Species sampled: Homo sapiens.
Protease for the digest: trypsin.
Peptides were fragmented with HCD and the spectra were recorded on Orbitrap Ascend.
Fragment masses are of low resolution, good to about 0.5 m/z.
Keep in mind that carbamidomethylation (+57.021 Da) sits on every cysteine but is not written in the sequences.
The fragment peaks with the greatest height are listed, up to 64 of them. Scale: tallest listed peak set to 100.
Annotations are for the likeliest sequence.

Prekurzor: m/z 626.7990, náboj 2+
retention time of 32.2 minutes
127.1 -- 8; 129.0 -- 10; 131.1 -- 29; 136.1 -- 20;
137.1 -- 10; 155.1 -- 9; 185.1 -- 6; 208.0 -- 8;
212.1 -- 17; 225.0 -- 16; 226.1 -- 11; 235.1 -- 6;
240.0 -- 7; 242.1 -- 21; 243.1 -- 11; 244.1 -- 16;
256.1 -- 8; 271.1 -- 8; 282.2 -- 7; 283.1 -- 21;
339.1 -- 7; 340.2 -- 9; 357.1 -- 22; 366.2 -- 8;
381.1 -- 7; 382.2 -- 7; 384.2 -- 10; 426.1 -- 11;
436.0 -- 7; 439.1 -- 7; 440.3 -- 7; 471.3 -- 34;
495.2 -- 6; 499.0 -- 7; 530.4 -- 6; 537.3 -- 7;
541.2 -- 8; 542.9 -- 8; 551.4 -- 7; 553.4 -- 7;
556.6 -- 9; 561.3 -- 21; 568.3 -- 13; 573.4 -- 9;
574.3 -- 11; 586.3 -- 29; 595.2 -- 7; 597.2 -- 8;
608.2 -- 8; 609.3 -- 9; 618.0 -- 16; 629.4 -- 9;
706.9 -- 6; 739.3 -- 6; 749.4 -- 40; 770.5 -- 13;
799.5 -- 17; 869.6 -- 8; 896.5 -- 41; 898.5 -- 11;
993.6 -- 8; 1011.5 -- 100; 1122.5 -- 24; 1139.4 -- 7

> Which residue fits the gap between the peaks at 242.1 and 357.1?
Gap: 115.0 | Match: aspartate (D) | Residue mass: 115.0

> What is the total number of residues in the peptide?
Number of residues: 11.

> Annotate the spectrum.
y1+ +K[+8.0142] = 155.1, y2+ +G = 212.1, y3+ +A = 283.1, y4+ +T = 384.2, y5+ +S = 471.3, y6+ +D = 586.3, y7+ +Y = 749.4, y8+ +F = 896.5, y9+ +D = 1011.5, y10+ +Q = 1139.4, b2+ +LQ = 242.1, b3+ +D = 357.1, y6-H2O+ = 568.3, y10-NH3+ = 1122.5, y10-H2O++ = 561.3, b2-NH3+ = 225.0, b3-H2O+ = 339.1, b3-NH3+ = 340.2, y4-H2O+ or y7-H2O++ = 366.2, prec-H2O++ = 618.0, immonium Y = 136.1

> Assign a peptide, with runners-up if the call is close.
LQDFYDSTAGK[+8.0142]
Confidence: high, 99%
Other candidates: none found

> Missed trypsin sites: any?
None present.

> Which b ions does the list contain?
b2 and b3.

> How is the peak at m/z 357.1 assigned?
m/z 357.1 represents b3+, namely the first 3 residues (LQD), charge 1+.